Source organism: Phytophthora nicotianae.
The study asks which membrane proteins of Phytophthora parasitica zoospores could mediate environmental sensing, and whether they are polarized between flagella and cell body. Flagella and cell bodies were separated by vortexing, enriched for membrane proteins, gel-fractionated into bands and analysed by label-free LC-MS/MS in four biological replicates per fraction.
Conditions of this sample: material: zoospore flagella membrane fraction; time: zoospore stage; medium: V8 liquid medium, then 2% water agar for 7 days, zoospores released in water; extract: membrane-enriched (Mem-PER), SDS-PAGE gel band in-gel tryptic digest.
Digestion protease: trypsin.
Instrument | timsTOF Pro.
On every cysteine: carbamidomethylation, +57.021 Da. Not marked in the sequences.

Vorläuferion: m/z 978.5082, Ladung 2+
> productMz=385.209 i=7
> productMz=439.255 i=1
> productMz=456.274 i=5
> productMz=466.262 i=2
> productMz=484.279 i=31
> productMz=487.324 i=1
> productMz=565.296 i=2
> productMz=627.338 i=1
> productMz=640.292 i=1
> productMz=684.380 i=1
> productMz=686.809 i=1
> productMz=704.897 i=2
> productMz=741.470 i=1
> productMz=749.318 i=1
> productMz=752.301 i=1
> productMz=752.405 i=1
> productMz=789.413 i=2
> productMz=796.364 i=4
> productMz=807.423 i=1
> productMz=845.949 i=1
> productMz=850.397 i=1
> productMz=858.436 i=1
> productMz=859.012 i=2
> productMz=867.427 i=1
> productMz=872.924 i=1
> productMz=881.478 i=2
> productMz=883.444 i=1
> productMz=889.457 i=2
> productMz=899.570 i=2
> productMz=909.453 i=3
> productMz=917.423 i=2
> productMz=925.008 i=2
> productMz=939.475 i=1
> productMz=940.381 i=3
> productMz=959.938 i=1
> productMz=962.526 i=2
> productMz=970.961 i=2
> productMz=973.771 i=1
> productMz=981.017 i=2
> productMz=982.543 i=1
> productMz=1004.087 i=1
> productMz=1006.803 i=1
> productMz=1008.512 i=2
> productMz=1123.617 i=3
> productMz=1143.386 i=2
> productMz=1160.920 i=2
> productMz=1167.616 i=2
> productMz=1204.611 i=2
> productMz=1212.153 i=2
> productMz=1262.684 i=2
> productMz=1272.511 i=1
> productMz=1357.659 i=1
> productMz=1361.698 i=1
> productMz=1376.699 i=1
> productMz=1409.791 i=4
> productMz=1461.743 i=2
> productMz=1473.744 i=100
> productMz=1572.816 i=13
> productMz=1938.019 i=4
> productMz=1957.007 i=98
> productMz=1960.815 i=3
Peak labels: 385.209 = b4 | 466.262 = b5-18 | 484.279 = b5 | 752.405 = b8 | 796.364 = y7 | 909.453 = y8 | 1008.512 = y9 | 1204.611 = y11
Best match: ELAAVPNGPVVIDNSSAFR
How sure: 90%
Competing matches: none
Modifications: none | Molecular formula: C86H138N24O28 | Monoisotopic mass: 1955.0112 Da | Precursor mass error: -4.8 ppm | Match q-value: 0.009 | Residues whose order the peaks leave open: E1-A4, P6-G8, P9-V10, D13-R19